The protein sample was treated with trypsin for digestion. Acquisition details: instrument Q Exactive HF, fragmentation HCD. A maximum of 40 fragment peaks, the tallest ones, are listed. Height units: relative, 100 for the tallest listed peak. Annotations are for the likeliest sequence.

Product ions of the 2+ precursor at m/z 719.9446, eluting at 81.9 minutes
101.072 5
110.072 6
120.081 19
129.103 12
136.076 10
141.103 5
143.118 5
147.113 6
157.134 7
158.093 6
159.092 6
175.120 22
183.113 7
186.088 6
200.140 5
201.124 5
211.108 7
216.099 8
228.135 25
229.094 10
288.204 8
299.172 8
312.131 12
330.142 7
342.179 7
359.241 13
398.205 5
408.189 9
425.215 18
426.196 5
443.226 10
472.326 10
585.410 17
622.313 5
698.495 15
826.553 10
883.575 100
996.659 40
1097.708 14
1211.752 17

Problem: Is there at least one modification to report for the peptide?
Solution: None.

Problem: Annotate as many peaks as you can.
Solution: {"175.120": "y1", "288.204": "y2", "359.241": "y3", "472.326": "y4", "585.410": "y5", "698.495": "y6", "826.553": "y7", "883.575": "y8", "996.659": "y9", "1097.708": "y10", "1211.752": "y11", "228.135": "b2", "342.179": "b3", "443.226": "b4", "158.093": "y1-17", "211.108": "b2-17", "425.215": "b4-18", "426.196": "b4-17", "200.140": "a2", "186.088": "internal-GQ", "216.099": "internal-NT", "229.094": "internal-NN", "299.172": "internal-IGQ", "312.131": "internal-NNT-18", "330.142": "internal-NNT", "101.072": "imm(Q)"}

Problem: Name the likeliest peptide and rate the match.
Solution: INNTIGQILLAIR, high, 99%

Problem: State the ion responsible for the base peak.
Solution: m/z: 883.575 | Ion: y8 | Description: the last 8 residues (GQILLAIR), charge 1+